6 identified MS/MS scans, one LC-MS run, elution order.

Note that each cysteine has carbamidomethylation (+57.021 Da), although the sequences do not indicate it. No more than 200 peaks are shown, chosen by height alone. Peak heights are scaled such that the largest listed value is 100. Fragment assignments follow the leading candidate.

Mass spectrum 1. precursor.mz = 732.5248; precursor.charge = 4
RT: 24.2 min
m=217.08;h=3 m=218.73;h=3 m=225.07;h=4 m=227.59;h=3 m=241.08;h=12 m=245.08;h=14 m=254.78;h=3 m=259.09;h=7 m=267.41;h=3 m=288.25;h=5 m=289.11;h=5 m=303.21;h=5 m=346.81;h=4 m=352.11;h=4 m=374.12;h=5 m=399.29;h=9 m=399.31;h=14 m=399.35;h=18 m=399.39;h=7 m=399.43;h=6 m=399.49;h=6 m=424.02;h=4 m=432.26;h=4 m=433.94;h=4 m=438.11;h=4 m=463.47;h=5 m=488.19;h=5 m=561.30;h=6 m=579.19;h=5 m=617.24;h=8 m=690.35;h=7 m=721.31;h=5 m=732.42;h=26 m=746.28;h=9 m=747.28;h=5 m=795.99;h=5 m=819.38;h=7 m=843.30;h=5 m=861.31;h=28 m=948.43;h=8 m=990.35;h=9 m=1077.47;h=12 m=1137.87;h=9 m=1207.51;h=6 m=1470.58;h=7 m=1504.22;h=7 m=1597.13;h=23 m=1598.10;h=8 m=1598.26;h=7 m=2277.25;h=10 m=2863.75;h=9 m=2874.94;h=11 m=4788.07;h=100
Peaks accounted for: y2 +RK (303.21), y3 +E (432.26), y4 +E (561.30), y5 +E (690.35), y6 +E (819.38), y7 +E (948.43), y8 +E (1077.47), b4 (488.19), b5 +E (617.24), b6 +E (746.28), b7 +D (861.31), b8 +E (990.35), b7-H2O (843.30), int DEE (374.12), b6 M+1 (747.28)
Proposed peptide: KDDEEEDEEENDDEEEEEEEERK
Reliability: almost certain
Runners-up: none close

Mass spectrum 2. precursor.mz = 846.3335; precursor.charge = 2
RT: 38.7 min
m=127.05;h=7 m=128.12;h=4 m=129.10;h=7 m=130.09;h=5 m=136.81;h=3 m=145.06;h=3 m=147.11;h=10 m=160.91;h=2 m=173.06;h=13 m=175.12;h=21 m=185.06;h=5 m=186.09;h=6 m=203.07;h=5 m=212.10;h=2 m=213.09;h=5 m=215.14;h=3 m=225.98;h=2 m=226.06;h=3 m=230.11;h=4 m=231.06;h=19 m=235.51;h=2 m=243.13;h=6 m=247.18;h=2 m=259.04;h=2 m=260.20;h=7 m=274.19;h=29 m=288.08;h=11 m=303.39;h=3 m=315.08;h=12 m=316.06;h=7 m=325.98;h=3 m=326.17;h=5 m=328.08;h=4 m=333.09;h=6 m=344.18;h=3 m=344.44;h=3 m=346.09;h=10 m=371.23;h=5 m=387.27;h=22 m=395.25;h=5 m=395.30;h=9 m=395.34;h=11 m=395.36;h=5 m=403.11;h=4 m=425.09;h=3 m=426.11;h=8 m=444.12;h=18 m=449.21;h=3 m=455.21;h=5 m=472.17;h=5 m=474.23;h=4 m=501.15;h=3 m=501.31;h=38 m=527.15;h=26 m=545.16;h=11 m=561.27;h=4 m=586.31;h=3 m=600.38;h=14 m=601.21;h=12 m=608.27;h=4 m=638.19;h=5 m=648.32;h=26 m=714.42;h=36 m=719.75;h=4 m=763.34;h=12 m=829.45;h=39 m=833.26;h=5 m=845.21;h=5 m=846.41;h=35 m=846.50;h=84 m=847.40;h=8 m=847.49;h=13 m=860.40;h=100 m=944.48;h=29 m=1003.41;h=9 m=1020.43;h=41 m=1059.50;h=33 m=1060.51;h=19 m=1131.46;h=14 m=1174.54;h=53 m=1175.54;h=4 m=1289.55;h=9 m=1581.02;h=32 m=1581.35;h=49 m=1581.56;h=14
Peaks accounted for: y1 +R (175.12), y2 +V (274.19), y3 +I (387.27), y4 +N (501.31), y5 +V (600.38), y6 +N (714.42), y7 +D (829.45), y8 +D (944.48), y9 +D (1059.50), y10 +D (1174.54), y11 +D (1289.55), b2 +GD (173.06), b3 +D (288.08), b4 +D (403.11), a2 (145.06), int DDD (346.09), y10 M+1 (1175.54)
Proposed peptide: GDDDDDDDDNVNIVR
Reliability: almost certain
Runners-up: none close

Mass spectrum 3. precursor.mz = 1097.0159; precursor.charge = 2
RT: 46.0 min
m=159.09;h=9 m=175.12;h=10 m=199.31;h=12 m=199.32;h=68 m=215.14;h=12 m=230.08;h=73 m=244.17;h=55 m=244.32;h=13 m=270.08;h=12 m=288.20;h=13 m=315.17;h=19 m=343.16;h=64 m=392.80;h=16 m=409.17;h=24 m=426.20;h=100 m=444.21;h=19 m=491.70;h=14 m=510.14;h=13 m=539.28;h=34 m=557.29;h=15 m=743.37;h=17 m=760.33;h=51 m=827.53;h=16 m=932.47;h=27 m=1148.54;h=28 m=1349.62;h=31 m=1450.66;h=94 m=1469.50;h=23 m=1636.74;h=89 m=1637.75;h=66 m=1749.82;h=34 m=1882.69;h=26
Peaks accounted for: y2 +PK (244.17), y9 (932.47), y11 +SE (1148.54), y13 +SN (1349.62), y14 +T (1450.66), y15 +W (1636.74), y16 +L (1749.82), b2 +DN (230.08), b3 +L (343.16), b4 +T (444.21), b5 +L (557.29), b6 +W (743.37), b4-H2O (426.20), b5-H2O (539.28), a3 (315.17), int LT (215.14), imm W (159.09), y15 M+1 (1637.75)
Proposed peptide: DNLTLWTSNSEGEKDTASPK
Reliability: highly likely
Runners-up: none close

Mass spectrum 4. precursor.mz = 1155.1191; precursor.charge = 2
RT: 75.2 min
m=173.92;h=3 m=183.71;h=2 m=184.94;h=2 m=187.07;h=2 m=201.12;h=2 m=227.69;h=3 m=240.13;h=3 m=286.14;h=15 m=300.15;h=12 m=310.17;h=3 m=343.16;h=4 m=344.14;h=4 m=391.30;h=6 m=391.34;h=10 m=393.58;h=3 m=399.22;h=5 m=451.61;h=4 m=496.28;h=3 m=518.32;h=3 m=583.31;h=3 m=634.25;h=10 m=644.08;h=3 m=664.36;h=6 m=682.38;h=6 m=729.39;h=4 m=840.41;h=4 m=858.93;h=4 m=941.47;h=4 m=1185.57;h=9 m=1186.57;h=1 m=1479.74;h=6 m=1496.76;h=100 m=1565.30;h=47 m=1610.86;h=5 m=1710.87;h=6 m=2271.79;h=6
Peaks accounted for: y2 +YK (310.17), y10 (1185.57), y13 +PTI (1496.76), y15 +TI (1710.87), b3 +LGE (300.15), b4 +V (399.22), y13-NH3 (1479.74), b7-H2O (682.38), int GE (187.07), int VT (201.12), int GEV (286.14), int NVE (343.16), y10 M+1 (1186.57)
Proposed peptide: LGEVVTTIPTIGFNVETVEYK
Reliability: highly likely
Runners-up: none close

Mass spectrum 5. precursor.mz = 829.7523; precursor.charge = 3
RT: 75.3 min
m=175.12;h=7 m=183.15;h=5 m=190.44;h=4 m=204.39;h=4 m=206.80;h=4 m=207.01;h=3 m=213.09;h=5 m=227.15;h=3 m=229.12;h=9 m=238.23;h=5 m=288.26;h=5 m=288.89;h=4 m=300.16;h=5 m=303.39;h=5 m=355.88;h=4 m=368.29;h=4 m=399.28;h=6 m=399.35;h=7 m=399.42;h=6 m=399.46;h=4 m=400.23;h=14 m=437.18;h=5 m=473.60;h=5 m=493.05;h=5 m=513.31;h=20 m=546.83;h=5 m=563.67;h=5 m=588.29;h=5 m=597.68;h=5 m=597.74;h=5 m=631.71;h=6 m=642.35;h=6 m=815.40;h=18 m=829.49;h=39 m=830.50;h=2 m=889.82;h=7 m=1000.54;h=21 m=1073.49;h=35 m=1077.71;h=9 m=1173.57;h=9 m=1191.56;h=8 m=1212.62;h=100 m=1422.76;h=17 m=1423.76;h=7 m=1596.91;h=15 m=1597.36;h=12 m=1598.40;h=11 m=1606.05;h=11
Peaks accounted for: y1 +R (175.12), y4 +GPA (400.23), y5 +I (513.31), y6 +E (642.35), y10 (1000.54), y12 +PD (1212.62), y14 +PL (1422.76), b2 +VE (229.12), b3 +A (300.16), b8 (815.40), int PD (213.09), y14 M+1 (1423.76)
Proposed peptide: VEAMEALASYPLPDGSTLEIGPAR
Reliability: highly likely
Runners-up: none close

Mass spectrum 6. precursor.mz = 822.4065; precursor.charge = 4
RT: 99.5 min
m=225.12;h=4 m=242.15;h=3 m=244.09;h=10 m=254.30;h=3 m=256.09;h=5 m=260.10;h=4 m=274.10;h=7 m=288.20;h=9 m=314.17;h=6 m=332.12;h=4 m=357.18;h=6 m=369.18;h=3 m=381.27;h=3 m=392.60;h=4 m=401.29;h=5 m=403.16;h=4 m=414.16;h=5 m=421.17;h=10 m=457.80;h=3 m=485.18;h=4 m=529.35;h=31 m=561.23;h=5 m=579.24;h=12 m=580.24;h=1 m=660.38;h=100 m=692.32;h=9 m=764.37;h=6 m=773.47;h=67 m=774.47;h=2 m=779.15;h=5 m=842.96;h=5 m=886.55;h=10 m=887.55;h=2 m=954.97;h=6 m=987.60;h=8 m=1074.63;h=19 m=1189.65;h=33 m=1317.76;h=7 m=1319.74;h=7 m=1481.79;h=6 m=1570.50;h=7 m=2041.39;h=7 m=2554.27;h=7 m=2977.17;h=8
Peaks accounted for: y2 +LR (288.20), y3 +L (401.29), y4 +Q (529.35), y5 +M (660.38), y6 +I (773.47), y7 +L (886.55), y8 +T (987.60), y9 +S (1074.63), y10 +D (1189.65), y11 +K (1317.76), b4 (421.17), b6 +SA (579.24), b7 +I (692.32), y16-NH3 2+ (954.97), b4-H2O (403.16), b6-H2O (561.23), int QL (242.15), int DQ (244.09), int DSA-H2O (256.09), int MQ (260.10), int DSA (274.10), int IAE (314.17), int LDQ (357.18), y6 M+1 (774.47), y7 M+1 (887.55)
Proposed peptide: SAFDSAIAELDQLQDDSYKDSTLIMQLLR
Reliability: highly likely
Runners-up: none close

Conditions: Species of origin: Schistosoma mansoni. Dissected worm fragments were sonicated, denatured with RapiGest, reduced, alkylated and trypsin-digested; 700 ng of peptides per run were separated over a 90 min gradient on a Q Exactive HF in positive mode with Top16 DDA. Sample conditions: material: esophageal fragment of adult worm; time: adult, 45 days after mouse infection. Protease: trypsin. The instrument used was Q Exactive HF.